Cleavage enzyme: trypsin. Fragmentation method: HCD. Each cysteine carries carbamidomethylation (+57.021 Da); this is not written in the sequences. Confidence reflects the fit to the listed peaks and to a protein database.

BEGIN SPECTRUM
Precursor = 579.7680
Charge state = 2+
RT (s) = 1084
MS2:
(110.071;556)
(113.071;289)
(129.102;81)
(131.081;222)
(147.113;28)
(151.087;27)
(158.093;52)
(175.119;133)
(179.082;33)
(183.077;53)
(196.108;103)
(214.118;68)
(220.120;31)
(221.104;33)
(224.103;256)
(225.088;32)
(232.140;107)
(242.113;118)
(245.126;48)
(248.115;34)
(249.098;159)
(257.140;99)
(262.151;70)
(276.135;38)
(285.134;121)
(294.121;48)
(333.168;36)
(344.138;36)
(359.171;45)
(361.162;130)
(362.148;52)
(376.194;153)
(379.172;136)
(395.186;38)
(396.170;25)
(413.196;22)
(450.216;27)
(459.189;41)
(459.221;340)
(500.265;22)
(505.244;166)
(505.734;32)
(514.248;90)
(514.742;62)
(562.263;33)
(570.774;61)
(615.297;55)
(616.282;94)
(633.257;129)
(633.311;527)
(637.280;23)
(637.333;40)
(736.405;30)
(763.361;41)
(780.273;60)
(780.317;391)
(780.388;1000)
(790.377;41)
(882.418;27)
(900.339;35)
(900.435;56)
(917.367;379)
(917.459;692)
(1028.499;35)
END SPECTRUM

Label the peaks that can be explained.
175.119 y(1); 262.151 y(2); 376.194 y(3); 242.113 b(2); 379.172 b(3); 158.093 y(1)-NH3; 245.126 y(2)-NH3; 359.171 y(3)-NH3; 224.103 b(2)-H2O; 225.088 b(2)-NH3; 361.162 b(3)-H2O; 362.148 b(3)-NH3; 637.280 b(5)-NH3; 214.118 a(2); 413.196 internal QHF; 110.071 immonium H

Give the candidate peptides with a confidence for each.
1) (ac)-AQHFQENSR 0.99

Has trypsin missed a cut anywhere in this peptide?
No missed sites.

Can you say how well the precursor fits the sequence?
Error in ppm: +0.1 (calculated m/z 579.7680).

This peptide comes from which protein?
Propionyl-CoA carboxylase alpha chain, mitochondrial (PCCA, P05165), residues 540 to 548.

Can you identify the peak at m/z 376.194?
It is y(3) at m/z 376.194: the last 3 residues (NSR), charge 1+.